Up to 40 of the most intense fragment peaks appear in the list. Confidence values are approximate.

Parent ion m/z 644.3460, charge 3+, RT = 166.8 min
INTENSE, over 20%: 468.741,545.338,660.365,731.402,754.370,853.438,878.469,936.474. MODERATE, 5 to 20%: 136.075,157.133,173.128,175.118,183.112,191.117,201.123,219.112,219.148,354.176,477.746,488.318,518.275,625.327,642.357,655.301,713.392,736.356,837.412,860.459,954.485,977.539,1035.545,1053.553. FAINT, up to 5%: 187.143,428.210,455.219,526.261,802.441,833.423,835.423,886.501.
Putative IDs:
  VPQQTAEVTVFAN[+0.9840]GTVIR - 0.98
Modifications: deamidation on N13
Theoretical neutral mass: 1930.0160 Da
Matched intensity: 82%
Bond coverage: 10 of 17
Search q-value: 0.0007
Order not fixed by the main ion series: V1-A6, T15-I17
Explained peaks: 660.365 y6 | 731.402 y7 | 878.469 y8 | 936.474 b9-H2O | 754.370 b7 | 545.338 y5 | 853.438 b8 | 954.485 b9 | 175.118 y1 | 1053.553 b10 | 1035.545 b10-H2O | 625.327 b6 | 191.117 FA-CO internal | 655.301 PQQTAE internal | 173.128 VT-CO internal | 977.539 y9 | 354.176 PQQ internal | 219.112 FA internal | 183.112 VT-H2O internal | 860.459 y8-H2O | 488.318 y4 | 713.392 y7-H2O | 642.357 y6-H2O | 201.123 VT internal | 736.356 b7-H2O | 835.423 b8-H2O | 526.261 PQQTA internal

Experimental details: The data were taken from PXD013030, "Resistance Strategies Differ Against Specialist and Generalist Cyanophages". Conditions of this sample: organism: Synechococcus; treatment: cyanophage infection. Protease used: trypsin. Peptides were fragmented with HCD and the spectra were recorded on Q Exactive.